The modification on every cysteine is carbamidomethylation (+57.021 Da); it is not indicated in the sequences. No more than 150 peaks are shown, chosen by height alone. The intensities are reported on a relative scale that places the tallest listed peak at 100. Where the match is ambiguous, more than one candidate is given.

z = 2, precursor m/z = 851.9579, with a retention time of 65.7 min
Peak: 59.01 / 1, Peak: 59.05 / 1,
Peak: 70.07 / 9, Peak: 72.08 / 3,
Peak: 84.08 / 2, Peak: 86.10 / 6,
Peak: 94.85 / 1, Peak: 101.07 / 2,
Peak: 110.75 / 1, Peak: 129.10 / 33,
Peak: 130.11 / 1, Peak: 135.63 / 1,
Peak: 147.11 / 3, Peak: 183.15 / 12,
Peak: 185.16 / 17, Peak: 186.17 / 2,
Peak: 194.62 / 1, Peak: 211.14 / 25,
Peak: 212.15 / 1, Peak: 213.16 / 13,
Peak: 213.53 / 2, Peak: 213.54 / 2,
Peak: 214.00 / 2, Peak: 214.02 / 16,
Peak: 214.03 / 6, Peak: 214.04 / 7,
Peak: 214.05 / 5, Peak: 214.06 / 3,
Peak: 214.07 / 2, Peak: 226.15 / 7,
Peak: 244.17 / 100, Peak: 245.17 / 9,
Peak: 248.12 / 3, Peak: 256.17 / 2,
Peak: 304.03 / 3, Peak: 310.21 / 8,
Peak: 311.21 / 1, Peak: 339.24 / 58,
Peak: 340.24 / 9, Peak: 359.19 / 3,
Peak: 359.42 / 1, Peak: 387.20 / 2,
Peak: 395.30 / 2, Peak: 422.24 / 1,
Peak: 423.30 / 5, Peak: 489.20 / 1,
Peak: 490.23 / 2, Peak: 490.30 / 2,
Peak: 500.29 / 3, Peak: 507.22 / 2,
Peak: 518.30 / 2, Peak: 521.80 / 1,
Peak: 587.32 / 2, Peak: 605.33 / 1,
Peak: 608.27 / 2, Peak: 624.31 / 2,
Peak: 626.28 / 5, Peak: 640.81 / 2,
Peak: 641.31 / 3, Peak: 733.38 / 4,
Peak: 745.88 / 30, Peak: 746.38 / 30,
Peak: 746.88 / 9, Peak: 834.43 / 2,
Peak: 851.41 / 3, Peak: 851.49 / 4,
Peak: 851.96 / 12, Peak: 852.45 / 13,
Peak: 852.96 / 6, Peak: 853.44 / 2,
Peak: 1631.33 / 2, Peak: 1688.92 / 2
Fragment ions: immonium P at 70.07, immonium V at 72.08, immonium K-NH3 at 84.08, immonium L/I at 86.10, y1-H2O at 129.10, y1-H2O 13C at 130.11, y1 at 147.11, PI-CO internal at 183.15, a2 at 185.16, a2 13C at 186.17, PI internal at 211.14, PI internal 13C at 212.15, b2 at 213.16, y2-H2O at 226.15, y2 at 244.17, y2 13C at 245.17, b3 at 310.21, b3 13C at 311.21, PIK internal at 339.24, PIK internal 13C at 340.24, y3 at 359.19, a4 at 395.30, b4 at 423.30, y4 at 490.23, y11 2+ at 640.81, y11 2+ 13C at 641.31, y13 2+ at 745.88, y13 2+ 13C at 746.38, y13 2+ 13C2 at 746.88, precursor 2+ at 851.96, precursor 2+ 13C at 852.45, precursor 2+ 13C2 at 852.96
Best hit: LVPIKPESSYVMDPK
Estimated confidence: secure, 99%
Competing matches: -
Modifications: none
Chemical formula: C78H127N17O23S
Monoisotopic mass: 1701.9011 Da
Intensity explained: 80%
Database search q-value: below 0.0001
Taxon: Cryptococcus neoformans

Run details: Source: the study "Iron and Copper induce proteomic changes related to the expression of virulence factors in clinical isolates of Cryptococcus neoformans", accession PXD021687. Taxonomy: Cryptococcus neoformans VNI. Sample conditions: strain: clinical isolate 2807 (VNI); material: cytoplasmic protein extract of yeast cells; medium: minimal medium. Protein cleavage by trypsin. MS/MS acquired on Q Exactive HF.